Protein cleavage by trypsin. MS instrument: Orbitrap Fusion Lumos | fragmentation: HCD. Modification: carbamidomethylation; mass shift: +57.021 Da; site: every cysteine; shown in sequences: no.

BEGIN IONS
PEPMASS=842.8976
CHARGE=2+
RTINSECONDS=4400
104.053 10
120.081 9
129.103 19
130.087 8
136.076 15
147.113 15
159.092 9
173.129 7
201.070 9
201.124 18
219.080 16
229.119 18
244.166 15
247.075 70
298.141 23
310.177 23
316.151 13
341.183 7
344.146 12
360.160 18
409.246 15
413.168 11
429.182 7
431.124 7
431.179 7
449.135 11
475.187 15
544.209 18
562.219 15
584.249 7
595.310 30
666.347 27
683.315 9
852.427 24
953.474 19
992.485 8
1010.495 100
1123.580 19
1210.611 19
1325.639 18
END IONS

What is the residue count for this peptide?
Residue count: 15.

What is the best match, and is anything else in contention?
MDIDSIGTWAGEVYK
Estimated confidence: secure

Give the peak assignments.
104.053 → Imm-M
129.103 → y1-H2O
130.087 → y1-NH3
136.076 → Imm-Y
147.113 → y1
159.092 → Imm-W
173.129 → internal-SI-CO
201.124 → internal-SI
219.080 → a2
229.119 → internal-DI
247.075 → b2
298.141 → internal-IDS-H2O
310.177 → y2
316.151 → internal-IDS
344.146 → internal-DID
360.160 → b3
409.246 → y3
431.179 → internal-DIDS
475.187 → b4
544.209 → b5-H2O
562.219 → b5
595.310 → y5
666.347 → y6
852.427 → y7
953.474 → y8
992.485 → y9-H2O
1010.495 → y9
1123.580 → y10
1210.611 → y11
1325.639 → y12

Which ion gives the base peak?
You are looking at y9 at m/z 1010.495, which corresponds to the last 9 residues (GTWAGEVYK), charge 1+.